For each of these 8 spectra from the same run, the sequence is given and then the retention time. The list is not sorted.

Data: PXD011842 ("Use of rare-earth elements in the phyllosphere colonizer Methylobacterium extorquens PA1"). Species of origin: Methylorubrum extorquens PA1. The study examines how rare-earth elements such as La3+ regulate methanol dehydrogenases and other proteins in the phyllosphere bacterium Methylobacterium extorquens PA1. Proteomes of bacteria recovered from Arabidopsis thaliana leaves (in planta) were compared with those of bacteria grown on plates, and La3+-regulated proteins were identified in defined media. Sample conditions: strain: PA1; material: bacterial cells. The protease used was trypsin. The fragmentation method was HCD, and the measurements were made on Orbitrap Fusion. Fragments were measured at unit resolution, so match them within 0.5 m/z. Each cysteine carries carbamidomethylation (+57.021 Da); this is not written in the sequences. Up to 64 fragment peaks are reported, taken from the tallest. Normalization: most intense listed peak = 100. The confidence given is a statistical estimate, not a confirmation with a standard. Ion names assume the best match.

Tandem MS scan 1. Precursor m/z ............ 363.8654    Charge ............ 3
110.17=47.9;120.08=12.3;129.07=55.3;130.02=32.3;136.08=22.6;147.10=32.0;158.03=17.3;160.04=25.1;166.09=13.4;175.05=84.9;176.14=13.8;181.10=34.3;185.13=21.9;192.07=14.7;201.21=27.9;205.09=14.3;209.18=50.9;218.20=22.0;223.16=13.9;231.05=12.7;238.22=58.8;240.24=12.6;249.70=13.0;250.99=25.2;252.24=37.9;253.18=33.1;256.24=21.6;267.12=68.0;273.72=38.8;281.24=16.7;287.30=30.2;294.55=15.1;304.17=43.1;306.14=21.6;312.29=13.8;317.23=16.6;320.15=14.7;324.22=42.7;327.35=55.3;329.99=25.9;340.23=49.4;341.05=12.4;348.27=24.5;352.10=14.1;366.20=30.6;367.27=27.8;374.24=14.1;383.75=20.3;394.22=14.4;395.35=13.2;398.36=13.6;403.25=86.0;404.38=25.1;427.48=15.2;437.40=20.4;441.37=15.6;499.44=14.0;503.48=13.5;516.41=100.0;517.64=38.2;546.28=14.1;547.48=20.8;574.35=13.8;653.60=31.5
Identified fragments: 175.05: y1 | 304.17: y2 | 403.25: y3 | 516.41: y4 | 327.35: y5^2+ | 383.75: y6^2+ | 441.37: y7^2+ | 209.18: b2 | 324.22: b3 | 574.35: b5 | 181.10: a2 | 306.14: b3-18 or b8^3+ | 110.17: Imm-H | 404.38: y3 isotope
Top candidate: AHDLHLVER
Est. probability: 99%
Lower-ranked matches: none
Recorded at 19.1 min

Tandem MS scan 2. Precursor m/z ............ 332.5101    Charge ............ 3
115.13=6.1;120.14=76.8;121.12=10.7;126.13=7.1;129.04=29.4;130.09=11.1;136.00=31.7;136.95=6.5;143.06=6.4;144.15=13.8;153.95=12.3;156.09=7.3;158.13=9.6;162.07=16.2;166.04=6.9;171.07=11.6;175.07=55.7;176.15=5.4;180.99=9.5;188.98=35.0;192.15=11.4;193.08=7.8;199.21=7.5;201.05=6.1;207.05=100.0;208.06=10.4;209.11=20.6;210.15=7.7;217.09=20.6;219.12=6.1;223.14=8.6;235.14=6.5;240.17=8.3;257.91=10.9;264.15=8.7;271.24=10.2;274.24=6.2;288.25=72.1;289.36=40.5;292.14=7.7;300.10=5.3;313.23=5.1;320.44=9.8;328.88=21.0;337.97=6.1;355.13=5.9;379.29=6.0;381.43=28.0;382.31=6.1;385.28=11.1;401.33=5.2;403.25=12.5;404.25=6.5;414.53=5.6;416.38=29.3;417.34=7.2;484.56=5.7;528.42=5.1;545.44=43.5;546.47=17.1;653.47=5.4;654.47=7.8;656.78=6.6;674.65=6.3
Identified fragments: 175.07: y1 | 288.25: y2 | 416.38: y3 | 545.44: y4 | 337.97: y5^2+ | 381.43: y6^2+ | 235.14: b2 | 158.13: y1-17 | 271.24: y2-17 | 207.05: a2 | 217.09: b2-18 or b4-18^2+ | 120.14: Imm-F | 417.34: y3 isotope | 546.47: y4 isotope
Top candidate: SFSEEKLR
Est. probability: 99%
Lower-ranked matches: none
Recorded at 19.8 min

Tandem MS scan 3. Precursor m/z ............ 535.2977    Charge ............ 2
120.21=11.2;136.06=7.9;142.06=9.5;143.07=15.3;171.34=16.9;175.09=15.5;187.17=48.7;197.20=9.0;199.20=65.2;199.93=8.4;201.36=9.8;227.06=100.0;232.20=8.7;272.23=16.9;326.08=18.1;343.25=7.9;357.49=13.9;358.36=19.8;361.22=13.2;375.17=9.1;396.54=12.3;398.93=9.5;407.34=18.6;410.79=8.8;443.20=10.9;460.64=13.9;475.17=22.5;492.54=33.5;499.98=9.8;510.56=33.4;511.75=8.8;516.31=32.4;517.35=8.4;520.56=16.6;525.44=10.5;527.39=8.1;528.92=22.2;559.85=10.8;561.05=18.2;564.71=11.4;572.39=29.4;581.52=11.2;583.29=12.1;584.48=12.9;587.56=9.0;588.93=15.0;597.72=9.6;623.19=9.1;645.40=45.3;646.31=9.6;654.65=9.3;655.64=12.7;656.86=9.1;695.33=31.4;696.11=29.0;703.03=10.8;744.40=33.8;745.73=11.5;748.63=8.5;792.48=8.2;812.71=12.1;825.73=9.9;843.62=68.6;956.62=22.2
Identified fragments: 175.09: y1 | 272.23: y2 | 516.31: y4 | 645.40: y5 | 744.40: y6 | 843.62: y7 | 956.62: y8 | 227.06: b2 | 407.34: b4-18 | 199.20: a2 | 517.35: y4 isotope | 646.31: y5 isotope
Top candidate: ILVVEDEPR
Est. probability: 99%
Lower-ranked matches: none
Recorded at 43.8 min

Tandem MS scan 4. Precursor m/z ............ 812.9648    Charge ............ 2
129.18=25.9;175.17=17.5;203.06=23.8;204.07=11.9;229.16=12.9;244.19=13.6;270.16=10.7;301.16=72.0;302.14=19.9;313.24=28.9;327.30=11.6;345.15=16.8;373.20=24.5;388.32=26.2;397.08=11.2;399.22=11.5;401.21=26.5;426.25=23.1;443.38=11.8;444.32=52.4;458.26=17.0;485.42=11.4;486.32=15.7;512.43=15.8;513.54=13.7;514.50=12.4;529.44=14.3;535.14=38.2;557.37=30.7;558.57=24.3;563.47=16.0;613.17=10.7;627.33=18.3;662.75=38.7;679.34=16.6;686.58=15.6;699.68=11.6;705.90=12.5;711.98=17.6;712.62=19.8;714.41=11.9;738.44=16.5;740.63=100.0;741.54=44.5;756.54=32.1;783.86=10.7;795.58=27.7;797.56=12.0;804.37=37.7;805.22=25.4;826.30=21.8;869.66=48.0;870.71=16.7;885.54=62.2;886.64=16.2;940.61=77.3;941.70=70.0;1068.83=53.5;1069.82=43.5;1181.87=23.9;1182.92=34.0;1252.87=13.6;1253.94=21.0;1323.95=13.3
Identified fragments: 740.63: y7 | 869.66: y8 | 940.61: y9 | 1068.83: y10 | 535.14: y10^2+ | 1181.87: y11 | 1252.87: y12 | 1323.95: y13 | 662.75: y13^2+ | 711.98: y14^2+ | 203.06: b2 | 373.20: b4 | 444.32: b5 | 557.37: b6 | 756.54: b8 | 885.54: b9 | 426.25: b5-18 | 738.44: b8-18 | 345.15: a4 | 529.44: a6 | 175.17: y1 or a2 | 804.37: precursor-18^2+ | 741.54: y7 isotope | 870.71: y8 isotope | 886.64: b9 isotope | 1069.82: y10 isotope
Top candidate: AMVAALKAEPGAQVLR
Est. probability: 99%
Lower-ranked matches: none
Recorded at 50.8 min

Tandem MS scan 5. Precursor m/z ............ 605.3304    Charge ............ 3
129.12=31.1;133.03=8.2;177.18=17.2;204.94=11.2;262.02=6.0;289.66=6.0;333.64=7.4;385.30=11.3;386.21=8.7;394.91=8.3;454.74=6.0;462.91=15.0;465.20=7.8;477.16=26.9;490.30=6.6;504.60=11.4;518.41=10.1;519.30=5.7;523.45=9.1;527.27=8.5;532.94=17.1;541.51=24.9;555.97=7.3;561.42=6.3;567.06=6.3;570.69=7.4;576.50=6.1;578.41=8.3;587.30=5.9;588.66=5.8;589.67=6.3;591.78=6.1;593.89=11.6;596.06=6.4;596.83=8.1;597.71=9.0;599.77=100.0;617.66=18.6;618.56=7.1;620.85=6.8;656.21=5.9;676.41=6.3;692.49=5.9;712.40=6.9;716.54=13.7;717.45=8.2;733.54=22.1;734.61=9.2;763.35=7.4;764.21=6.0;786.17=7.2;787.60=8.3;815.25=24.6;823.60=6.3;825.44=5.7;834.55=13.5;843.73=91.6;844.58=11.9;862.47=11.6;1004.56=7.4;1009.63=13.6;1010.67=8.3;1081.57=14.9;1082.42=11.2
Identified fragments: 504.60: y4 | 676.41: y6 | 733.54: y7 | 862.47: y8 | 815.25: y15^2+ | 843.73: y16^2+ | 129.12: b3^2+ | 477.16: b9^2+ | 1081.57: b10 | 541.51: b10^2+ | 656.21: b13^2+ | 523.45: b15^3+ | 385.30: y3-18 | 834.55: y16-18^2+ | 692.49: b7-18 | 599.77: precursor-18^3+ | 734.61: y7 isotope | 1082.42: b10 isotope
Top candidate: KGALRPSEIEGTATRLD
Est. probability: 99%
Lower-ranked matches: none
Recorded at 36.6 min

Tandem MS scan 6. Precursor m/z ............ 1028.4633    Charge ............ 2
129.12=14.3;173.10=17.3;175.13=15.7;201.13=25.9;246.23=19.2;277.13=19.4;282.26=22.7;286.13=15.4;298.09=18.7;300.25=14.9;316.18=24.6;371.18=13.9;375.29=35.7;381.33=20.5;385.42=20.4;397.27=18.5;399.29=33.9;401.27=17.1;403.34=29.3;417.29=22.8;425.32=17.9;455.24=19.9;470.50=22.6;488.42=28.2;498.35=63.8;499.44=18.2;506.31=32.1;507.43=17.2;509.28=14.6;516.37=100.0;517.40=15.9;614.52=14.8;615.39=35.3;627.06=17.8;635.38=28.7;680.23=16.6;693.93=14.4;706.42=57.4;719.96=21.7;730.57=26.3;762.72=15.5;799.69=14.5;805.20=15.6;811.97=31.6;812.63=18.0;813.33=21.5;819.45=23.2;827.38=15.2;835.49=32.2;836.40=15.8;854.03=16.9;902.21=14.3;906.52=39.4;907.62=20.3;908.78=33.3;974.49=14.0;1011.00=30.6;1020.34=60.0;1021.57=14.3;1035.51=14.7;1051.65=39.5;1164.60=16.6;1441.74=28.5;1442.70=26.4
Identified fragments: 175.13: y1 | 246.23: y2 | 375.29: y3 | 506.31: y4 | 635.38: y5 | 706.42: y6 | 835.49: y7 | 906.52: y8 | 1035.51: y9 | 1441.74: y12 | 827.38: y14^2+ | 201.13: b2 | 316.18: b3 | 403.34: b4 | 516.37: b5 | 615.39: b6 | 730.57: b7 | 498.35: b5-18 | 173.10: a2 | 488.42: a5 or y4-18 | 499.44: b5-18 isotope | 517.40: b5 isotope | 836.40: y7 isotope | 907.62: y8 isotope | 1442.70: y12 isotope
Top candidate: VTDSLVDYQEAEAEMEAR
Est. probability: 99%
Lower-ranked matches: none
Recorded at 71.5 min

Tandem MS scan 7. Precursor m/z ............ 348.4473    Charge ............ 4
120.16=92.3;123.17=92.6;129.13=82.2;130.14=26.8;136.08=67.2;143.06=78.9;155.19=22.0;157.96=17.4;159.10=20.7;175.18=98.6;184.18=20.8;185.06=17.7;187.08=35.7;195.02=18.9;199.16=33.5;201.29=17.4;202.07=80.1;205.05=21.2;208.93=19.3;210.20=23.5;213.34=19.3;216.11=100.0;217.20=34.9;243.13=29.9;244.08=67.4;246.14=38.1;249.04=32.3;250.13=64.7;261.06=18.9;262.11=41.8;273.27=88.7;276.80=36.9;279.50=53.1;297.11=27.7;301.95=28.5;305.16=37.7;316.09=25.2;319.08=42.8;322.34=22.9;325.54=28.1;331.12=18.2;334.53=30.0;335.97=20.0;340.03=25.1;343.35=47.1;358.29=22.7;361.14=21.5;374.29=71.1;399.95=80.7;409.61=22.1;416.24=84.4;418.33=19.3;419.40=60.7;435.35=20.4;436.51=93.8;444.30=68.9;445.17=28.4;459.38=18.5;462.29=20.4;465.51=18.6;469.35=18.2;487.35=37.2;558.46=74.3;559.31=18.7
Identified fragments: 175.18: y1 | 246.14: y2 | 374.29: y3 | 487.35: y4 | 558.46: y5 | 465.51: y8^2+ | 462.29: b4 | 469.35: y4-18 | 120.16: Imm-F | 559.31: y5 isotope
Top candidate: EKGFLEEALKAR
Est. probability: 99%
Lower-ranked matches: none
Recorded at 44.1 min

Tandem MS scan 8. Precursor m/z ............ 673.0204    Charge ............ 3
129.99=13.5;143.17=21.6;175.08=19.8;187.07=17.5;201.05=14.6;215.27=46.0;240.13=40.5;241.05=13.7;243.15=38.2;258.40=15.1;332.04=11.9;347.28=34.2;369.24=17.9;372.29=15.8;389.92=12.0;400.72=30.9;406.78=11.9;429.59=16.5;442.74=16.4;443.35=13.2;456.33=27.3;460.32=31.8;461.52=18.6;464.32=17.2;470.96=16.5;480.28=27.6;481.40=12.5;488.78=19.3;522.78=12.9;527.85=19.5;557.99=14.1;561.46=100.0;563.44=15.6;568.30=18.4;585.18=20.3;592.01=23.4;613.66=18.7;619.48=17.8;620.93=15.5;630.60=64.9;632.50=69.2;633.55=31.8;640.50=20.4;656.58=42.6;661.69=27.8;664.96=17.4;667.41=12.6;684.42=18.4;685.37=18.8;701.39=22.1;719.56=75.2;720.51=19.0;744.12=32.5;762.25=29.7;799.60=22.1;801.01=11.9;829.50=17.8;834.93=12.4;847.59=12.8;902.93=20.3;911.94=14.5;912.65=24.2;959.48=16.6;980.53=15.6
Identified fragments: 347.28: y3 | 460.32: y4 | 561.46: y5 | 632.50: y6 | 719.56: y7 | 847.59: y8 | 488.78: y9^2+ | 243.15: b2 | 799.60: b7 | 912.65: b8 | 443.35: y4-17 | 215.27: a2 | 684.42: b6 or b12-18^2+ | 633.55: y6 isotope | 720.51: y7 isotope
Top candidate: LEKELADLEEQSATITAR
Est. probability: 99%
Lower-ranked matches: none
Recorded at 62.6 min